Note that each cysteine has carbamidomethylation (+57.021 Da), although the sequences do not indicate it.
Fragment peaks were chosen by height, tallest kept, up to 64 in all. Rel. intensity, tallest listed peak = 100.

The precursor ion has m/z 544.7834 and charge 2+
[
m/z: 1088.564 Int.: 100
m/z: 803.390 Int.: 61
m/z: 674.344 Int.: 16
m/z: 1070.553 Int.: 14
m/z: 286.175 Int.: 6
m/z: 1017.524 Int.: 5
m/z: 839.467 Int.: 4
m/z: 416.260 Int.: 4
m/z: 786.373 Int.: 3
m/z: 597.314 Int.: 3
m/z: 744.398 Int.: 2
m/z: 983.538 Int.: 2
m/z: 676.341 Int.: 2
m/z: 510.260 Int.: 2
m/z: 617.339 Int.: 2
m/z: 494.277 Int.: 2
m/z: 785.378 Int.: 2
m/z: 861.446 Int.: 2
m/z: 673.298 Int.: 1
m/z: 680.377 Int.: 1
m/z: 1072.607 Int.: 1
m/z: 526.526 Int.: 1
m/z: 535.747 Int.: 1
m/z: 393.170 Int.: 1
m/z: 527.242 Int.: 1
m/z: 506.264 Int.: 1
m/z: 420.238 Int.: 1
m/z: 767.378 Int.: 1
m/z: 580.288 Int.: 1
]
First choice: AK[hydroxyisobutyryl]EEELQR (highly likely, 90%)
Modifications: hydroxyisobutyrylation on K2
Calculated mass: 1087.5510 Da
Error: +1.2 ppm
Intensity explained: 41%
Backbone bonds with an ion: 5 of 7
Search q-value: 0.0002
Source protein: Golgb1 protein (Golgb1, B2RWW2)
Species: Mus musculus
Identified fragments: {"416.260": "y3", "674.344": "y5", "803.390": "y6", "1017.524": "y7", "286.175": "b2", "673.298": "b5", "786.373": "b6", "785.378": "y6-H2O", "527.242": "b4-NH3"}

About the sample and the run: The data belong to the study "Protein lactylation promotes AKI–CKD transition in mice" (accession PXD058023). Sample origin: Mus musculus. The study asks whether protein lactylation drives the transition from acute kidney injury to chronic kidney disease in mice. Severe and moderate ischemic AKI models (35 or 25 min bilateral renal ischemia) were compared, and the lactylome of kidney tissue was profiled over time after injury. Proteolysis was carried out with trypsin. Source instrument: timsTOF Pro. Fragment peaks have been charge-reduced to 1+ wherever their charge could be determined.